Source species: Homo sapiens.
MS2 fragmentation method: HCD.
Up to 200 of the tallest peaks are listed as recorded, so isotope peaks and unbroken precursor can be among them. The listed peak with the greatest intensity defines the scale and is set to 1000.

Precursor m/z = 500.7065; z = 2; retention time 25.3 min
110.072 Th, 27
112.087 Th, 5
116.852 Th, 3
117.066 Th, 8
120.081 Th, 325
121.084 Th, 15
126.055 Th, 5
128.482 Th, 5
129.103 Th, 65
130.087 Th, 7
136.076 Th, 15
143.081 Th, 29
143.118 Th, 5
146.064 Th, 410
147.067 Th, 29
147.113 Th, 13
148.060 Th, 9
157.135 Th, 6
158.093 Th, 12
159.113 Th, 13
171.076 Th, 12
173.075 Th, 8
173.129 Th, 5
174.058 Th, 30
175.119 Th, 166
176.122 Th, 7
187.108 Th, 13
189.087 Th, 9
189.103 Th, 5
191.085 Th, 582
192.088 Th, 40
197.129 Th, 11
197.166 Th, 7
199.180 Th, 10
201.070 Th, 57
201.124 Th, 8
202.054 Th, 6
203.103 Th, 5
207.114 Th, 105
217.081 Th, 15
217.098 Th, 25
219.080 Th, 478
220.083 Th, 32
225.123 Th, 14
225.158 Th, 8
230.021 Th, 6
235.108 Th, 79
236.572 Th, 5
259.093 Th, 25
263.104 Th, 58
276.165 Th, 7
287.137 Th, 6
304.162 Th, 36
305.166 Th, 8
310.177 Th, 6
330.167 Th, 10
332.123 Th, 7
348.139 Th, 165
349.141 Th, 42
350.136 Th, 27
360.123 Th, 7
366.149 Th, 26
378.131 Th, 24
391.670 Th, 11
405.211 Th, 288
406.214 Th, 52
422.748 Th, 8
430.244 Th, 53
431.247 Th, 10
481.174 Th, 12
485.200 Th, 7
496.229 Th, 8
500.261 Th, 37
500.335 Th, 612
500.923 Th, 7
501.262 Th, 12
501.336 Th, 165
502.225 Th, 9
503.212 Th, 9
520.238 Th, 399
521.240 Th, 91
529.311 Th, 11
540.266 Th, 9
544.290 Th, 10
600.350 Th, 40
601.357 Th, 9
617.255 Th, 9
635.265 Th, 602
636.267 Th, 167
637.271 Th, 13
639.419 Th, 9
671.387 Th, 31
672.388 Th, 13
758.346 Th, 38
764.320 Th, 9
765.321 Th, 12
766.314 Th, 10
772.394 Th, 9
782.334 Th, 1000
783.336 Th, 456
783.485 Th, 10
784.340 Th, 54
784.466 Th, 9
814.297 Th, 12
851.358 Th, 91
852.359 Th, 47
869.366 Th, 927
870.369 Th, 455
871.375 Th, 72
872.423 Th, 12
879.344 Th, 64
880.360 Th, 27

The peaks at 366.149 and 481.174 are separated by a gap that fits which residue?
Here the gap is 115.025, a match for aspartate (D) with its residue mass of 115.027.

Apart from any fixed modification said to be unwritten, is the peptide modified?
No, there is none to report.

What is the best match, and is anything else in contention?
MSFDDTER (prob. 0.99)

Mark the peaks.
112.087: imm R-NH3 | 120.081: imm F | 121.084: imm F M+1 | 158.093: y1-NH3 | 175.119: y1 | 176.122: y1 M+1 | 189.087: internal-DT-CO | 191.085: a2 | 192.088: a2 M+1 | 201.070: b2-H2O | 207.114: internal-SF-CO | 217.081: internal-DT | 217.098: internal-SF-H2O | 219.080: b2 | 220.083: b2 M+1 | 235.108: internal-SF | 263.104: internal-FD | 287.137: y2-NH3 | 304.162: y2 | 305.166: y2 M+1 | 332.123: internal-SFD-H2O | 348.139: b3-H2O | 349.141: b3-H2O M+1 | 350.136: internal-SFD | 366.149: b3 | 378.131: internal-FDD | 391.670: y6++ | 405.211: y3 | 406.214: y3 M+1 | 481.174: b4 | 502.225: y4-H2O | 503.212: y4-NH3 | 520.238: y4 | 521.240: y4 M+1 | 617.255: y5-H2O | 635.265: y5 | 636.267: y5 M+1 | 637.271: y5 M+2 | 764.320: y6-H2O | 782.334: y6 | 783.336: y6 M+1 | 784.340: y6 M+2 | 851.358: y7-H2O | 852.359: y7-H2O M+1 | 869.366: y7 | 870.369: y7 M+1 | 871.375: y7 M+2

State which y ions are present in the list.
y1, y2, y3, y4, y5, y6 and y7.

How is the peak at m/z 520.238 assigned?
m/z 520.238, ion y4, the last 4 residues (DTER), charge 1+.